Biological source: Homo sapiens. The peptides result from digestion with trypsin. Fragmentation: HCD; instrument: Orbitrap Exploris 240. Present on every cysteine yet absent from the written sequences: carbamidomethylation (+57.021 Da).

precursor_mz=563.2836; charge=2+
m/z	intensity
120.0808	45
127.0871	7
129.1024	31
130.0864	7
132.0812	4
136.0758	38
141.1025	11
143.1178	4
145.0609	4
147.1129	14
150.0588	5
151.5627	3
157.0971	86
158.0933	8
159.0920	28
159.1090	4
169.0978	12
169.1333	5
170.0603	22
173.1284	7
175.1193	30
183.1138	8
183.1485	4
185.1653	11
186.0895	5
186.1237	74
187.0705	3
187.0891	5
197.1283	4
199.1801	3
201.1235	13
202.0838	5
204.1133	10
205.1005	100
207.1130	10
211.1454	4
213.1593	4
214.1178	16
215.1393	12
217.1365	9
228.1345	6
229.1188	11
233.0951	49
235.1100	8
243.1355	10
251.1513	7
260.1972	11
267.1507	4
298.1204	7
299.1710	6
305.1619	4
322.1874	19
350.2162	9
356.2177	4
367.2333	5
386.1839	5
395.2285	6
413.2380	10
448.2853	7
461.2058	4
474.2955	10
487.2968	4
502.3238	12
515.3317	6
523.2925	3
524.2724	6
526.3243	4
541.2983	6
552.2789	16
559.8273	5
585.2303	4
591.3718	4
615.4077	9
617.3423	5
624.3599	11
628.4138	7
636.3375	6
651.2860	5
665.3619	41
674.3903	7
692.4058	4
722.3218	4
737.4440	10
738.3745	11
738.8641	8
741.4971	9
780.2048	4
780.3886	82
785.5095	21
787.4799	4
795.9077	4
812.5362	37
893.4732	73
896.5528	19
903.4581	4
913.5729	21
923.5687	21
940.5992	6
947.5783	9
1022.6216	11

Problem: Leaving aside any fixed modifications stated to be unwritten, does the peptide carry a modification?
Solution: Modifications to report: none.

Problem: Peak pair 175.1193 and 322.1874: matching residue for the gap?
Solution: Observed 147.0681, residue mass 147.0684, matched to phenylalanine (F).

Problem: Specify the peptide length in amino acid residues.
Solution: Peptide length = 9 residues.

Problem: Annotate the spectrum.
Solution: 120.0808 is Imm-F, 158.0933 is y1-NH3, 175.1193 is y1, 205.1005 is a2, 233.0951 is b2, 305.1619 is y2-NH3, 322.1874 is y2, 461.2058 is b4, 552.2789 is y4, 665.3619 is y5, 780.3886 is y6, 893.4732 is y7

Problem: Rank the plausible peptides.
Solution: TMIDLTEFR (near certain)

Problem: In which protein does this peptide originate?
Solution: Centrosomal protein of 290 kDa (CEP290, O15078), residues 513 to 521.

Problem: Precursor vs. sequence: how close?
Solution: By calculation the m/z is 563.2841, which means an error of -0.8 ppm.